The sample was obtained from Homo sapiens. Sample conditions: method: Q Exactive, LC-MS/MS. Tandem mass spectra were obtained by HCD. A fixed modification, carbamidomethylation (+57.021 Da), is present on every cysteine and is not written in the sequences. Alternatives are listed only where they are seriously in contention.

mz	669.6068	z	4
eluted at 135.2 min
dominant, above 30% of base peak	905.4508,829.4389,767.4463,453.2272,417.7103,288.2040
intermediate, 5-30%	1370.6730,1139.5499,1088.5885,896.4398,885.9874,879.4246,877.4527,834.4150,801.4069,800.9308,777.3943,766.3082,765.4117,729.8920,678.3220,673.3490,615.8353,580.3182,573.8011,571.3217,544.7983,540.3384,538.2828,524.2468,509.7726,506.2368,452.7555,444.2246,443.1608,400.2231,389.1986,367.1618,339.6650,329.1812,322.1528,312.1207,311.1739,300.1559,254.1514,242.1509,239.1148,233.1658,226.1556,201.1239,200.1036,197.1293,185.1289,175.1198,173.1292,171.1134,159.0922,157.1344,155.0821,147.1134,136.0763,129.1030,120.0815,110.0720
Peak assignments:
* 175.12 = y1+ +R
* 288.20 = y2+ +L
* 571.32 = y5+ +PAD
* 767.45 = y7+ +PV
* 452.76 = y8++ +H
* 1088.59 = y10+ +PS
* 544.80 = y10++
* 580.32 = y11++ +A
* 615.84 = y12++ +A
* 673.35 = y13++ +D
* 729.89 = y14++ +L
* 765.41 = y15++ +A
* 800.93 = y16++ +A
* 829.44 = y17++ +G
* 885.99 = y18++ +L
* 239.11 = b2+ +HT
* 524.25 = b5+ +SPT
* 678.32 = b7+ +PG
* 339.67 = b7++
* 777.39 = b8+ +V
* 389.20 = b8++
* 834.42 = b9+ +G
* 417.71 = b9++
* 905.45 = b10+ +A
* 453.23 = b10++
* 509.77 = b11++ +L
* 538.28 = b12++ +G
* 573.80 = b13++ +A
* 506.24 = b5-H2O+
* 444.22 = b10-H2O++
* 877.45 = b20-H2O++
* 155.08 = PG internal
* 157.13 = AL-CO internal
* 171.11 = LG internal
* 185.13 = AL internal
* 197.13 = PV internal
* 200.10 = GAA internal
* 242.15 = GAL internal
* 254.15 = PGV internal
* 300.16 = ALD internal
* 311.17 = PGVG internal
* 322.15 = PSH internal
* 110.07 = Imm-H
Candidate sequences:
1. HTSPTPGVGALGAALDAAPSHPVPADLR (99%)
Elemental formula: C117H187N35O37
Theoretical neutral mass: 2674.3827 Da
Intensity explained: 78%
Bond coverage: 19 of 27
From protein: Long-chain fatty acid transport protein 5 (SLC27A5, Q9Y2P5)
Protein's organism: Homo sapiens
Neutral mass: 2674.398 Da